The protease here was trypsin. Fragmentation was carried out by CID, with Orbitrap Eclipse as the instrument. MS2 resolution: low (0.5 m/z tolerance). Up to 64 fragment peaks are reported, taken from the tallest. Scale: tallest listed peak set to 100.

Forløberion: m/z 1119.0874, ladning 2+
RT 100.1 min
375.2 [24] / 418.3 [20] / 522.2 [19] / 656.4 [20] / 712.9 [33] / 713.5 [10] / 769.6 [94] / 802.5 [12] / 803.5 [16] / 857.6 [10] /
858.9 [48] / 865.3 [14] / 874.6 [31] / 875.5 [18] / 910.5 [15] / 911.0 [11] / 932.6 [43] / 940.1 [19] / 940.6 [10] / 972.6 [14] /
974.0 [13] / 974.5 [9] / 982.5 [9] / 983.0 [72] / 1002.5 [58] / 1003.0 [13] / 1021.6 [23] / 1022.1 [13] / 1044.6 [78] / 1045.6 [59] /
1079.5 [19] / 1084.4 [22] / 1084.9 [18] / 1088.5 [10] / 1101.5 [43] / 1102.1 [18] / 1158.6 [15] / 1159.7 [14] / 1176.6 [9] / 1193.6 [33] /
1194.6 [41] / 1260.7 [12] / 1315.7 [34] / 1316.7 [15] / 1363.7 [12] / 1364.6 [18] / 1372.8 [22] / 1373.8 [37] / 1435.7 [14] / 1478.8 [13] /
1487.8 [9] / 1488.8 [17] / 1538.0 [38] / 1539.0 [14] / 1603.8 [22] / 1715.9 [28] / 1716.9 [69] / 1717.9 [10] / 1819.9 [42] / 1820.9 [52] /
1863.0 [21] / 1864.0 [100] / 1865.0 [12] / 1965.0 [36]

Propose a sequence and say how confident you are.
(tmtpro)-IAANEAGINTLDDLFTGPT
Posterior probability: 99%

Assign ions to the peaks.
1044.6 b8
1045.6 b8 M+1
1820.9 y18 M+1
1819.9 y18
1193.6 y11
874.6 b6
1715.9 b14
375.2 y4
1372.8 b11
1863.0 b15
418.3 b1
656.4 b4-18
1079.5 y10
522.2 y5
875.5 b6 M+1
803.5 b5
1158.6 b9
865.3 y8
1363.7 y13
857.6 b6-17
1487.8 b12
1176.6 y11-17

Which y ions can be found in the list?
y4, y5, y8, y10, y11, y13 and y18.

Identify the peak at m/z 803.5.
The signal at m/z 803.5 is annotated b5: the first 5 residues (IAANE), charge 1+.

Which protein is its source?
Large ribosomal subunit protein uL10 (rplJ, A0A291QDV6), residues 59 to 77.

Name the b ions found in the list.
b1, b5, b6, b8, b9, b11, b12, b14 and b15.